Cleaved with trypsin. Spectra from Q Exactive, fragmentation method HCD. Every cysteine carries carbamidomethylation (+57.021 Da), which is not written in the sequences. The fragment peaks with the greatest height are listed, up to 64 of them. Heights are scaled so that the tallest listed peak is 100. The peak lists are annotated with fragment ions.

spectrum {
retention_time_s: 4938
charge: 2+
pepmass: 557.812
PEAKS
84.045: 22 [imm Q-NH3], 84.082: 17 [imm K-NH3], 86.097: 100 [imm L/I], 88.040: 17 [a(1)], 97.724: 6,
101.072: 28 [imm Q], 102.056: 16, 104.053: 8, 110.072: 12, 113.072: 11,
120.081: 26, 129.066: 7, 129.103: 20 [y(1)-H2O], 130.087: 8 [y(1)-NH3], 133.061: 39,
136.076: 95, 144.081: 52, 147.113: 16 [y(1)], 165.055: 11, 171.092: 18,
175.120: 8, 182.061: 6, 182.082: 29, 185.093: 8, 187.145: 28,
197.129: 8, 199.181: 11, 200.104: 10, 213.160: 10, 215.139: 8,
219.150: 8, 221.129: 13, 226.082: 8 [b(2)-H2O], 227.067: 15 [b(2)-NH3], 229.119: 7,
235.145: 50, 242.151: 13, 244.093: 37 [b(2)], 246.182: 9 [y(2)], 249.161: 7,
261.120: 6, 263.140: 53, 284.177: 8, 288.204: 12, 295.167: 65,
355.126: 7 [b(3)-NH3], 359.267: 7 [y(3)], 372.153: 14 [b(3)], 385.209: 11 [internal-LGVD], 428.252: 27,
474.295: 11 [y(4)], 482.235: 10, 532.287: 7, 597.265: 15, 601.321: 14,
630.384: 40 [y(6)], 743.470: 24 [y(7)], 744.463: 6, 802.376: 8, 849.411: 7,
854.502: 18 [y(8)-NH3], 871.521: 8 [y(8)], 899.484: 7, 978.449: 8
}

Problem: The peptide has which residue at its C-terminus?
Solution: That is lysine (K).

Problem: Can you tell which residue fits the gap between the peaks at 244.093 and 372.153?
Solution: Delta = 128.060; match: glutamine (Q) (residue mass 128.059).

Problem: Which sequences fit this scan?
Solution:
* DQQLGVDLVK - almost certain